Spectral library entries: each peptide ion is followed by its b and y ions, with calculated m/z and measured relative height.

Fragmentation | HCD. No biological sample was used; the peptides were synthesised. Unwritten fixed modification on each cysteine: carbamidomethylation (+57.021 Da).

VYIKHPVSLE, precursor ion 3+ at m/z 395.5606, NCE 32
148.060; 100 <y1> | 261.145; 13 <y2> | 263.139; 30 <b2> | 321.192; 2 <b5++> | 369.719; 6 <b6++> |
376.223; 5 <b3> | 419.253; 4 <b7++> | 504.318; 3 <b4> | 543.303; 3 <y9++> | 641.377; 18 <b5> |
681.357; 6 <y6> | 738.430; 4 <b6> | 837.498; 2 <b7> | 924.530; 4 <b8>

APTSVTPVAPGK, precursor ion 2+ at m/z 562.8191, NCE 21
147.113; 2 <y1> | 169.097; 31 <b2> | 204.134; 3 <y2> | 270.145; 29 <b3> | 301.187; 81 <y3> |
357.177; 14 <b4> | 372.224; 16 <y4> | 384.734; 1 <y8++> | 428.250; 10 <y9++> | 456.245; 47 <b5> |
471.293; 1 <y5> | 478.774; 20 <y10++> | 527.301; 98 <y11++> | 557.293; 35 <b6> | 568.345; 63 <y6> |
669.393; 100 <y7> | 753.414; 11 <b8> | 768.461; 24 <y8> | 824.451; 39 <b9> | 855.493; 33 <y9> |
921.504; 1 <b10> | 956.541; 42 <y10> | 978.525; 1 <b11> | 1053.594; 1 <y11>

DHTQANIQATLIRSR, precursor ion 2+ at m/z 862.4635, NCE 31
175.119; 5 <y1> | 253.093; 12 <b2> | 262.151; 2 <y2> | 354.141; 4 <b3> | 418.252; 1 <y3> |
482.199; 3 <b4> | 553.237; 3 <b5> | 621.867; 1 <y11++> | 667.279; 2 <b6> | 685.897; 1 <y12++> |
736.421; 5 <y13++> | 745.468; 1 <y6> | 775.408; 1 <b14++> | 780.363; 3 <b7> | 804.950; 100 <y14++> |
816.505; 1 <y7> | 908.422; 1 <b8> | 944.564; 2 <y8> | 979.459; 1 <b9> | 1057.648; 1 <y9> |
1171.691; 1 <y10> | 1242.728; 2 <y11> | 1370.786; 1 <y12> | 1462.776; 1 <b13> | 1471.834; 1 <y13> |
1549.808; 1 <b14>

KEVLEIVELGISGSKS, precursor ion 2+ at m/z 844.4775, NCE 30
234.145; 35 <y2> | 258.145; 39 <b2> | 321.177; 12 <y3> | 357.213; 75 <b3> | 378.198; 31 <y4> |
465.230; 80 <y5> | 470.297; 49 <b4> | 527.313; 6 <b9++> | 555.824; 3 <b10++> | 578.314; 23 <y6> |
599.340; 67 <b5> | 635.336; 83 <y7> | 712.424; 76 <b6> | 748.420; 59 <y8> | 811.492; 42 <b7> |
877.463; 73 <y9> | 940.535; 40 <b8> | 976.531; 100 <y10> | 1053.619; 34 <b9> | 1089.615; 80 <y11> |
1110.641; 33 <b10> | 1218.658; 73 <y12> | 1223.725; 17 <b11> | 1310.757; 7 <b12> | 1331.742; 44 <y13> |
1430.810; 26 <y14> | 1454.810; 6 <b14> | 1559.853; 7 <y15>